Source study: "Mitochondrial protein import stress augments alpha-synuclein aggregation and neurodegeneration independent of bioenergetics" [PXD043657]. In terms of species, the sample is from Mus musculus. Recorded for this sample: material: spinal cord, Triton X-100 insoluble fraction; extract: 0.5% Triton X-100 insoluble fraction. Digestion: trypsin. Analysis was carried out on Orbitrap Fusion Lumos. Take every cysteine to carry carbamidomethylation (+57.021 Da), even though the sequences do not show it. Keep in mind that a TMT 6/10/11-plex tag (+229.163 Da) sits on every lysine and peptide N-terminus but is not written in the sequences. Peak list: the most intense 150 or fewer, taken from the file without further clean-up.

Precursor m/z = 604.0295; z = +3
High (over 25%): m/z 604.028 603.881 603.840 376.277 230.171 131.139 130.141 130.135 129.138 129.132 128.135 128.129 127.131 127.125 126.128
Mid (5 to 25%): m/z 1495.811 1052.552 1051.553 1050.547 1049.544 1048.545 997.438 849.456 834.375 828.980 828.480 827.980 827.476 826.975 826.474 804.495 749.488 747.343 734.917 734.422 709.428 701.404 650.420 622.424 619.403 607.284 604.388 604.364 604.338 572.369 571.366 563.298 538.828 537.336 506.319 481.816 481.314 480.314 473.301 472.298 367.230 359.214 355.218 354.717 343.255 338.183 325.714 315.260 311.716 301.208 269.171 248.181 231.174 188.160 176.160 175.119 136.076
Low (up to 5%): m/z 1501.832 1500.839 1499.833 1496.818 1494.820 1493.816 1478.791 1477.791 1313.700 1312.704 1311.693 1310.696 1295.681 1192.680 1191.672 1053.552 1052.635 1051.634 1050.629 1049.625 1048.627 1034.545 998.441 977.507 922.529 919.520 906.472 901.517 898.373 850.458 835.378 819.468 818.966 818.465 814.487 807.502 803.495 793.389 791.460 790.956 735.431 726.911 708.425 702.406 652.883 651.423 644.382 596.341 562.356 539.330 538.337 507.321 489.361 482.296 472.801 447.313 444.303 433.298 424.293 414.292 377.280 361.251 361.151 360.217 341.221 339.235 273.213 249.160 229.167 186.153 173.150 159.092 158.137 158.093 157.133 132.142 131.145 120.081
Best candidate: IYIDDNNKK - near certain, 99%
Modifications: only the fixed ones
Monoisotopic mass: 1809.0605 Da
Bonds covered: 7 of 8
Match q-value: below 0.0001
Observed mass: 1809.067 Da
Peak labels: 376.277 is y1 | 424.293 is y3++ | 481.314 is y4++ | 538.828 is y5++ | 1191.672 is y6 | 596.341 is y6++ | 652.883 is y7++ | 343.255 is b1 | 506.319 is b2 | 619.403 is b3 | 849.456 is b5 | 315.260 is a1 | 604.028 is parent+++ | 136.076 is Imm-Y | 230.171 is intact tag | 126.128 is reporter | 127.125 is reporter | 127.131 is reporter | 128.129 is reporter | 128.135 is reporter | 129.132 is reporter | 129.138 is reporter | 130.135 is reporter | 130.141 is reporter | 131.139 is reporter | 131.145 is reporter | 132.142 is reporter 13C | 231.174 is intact tag 13C | 377.280 is y1 13C | 481.816 is y4++ 13C | 507.321 is b2 13C | 539.330 is y5++ 13C | 604.364 is parent+++ 13C | 850.458 is b5 13C | 1192.680 is y6 13C
Another precursor seems to contribute: HIGLVYSGM[Oxidation]GPDYR/3 at m/z 603.98, with 175.119 is y1 | 338.183 is y2 | 480.314 is b2 | 537.336 is b3 | 607.284 is y5 | 650.420 is b4 | 749.488 is b5 | 898.373 is y8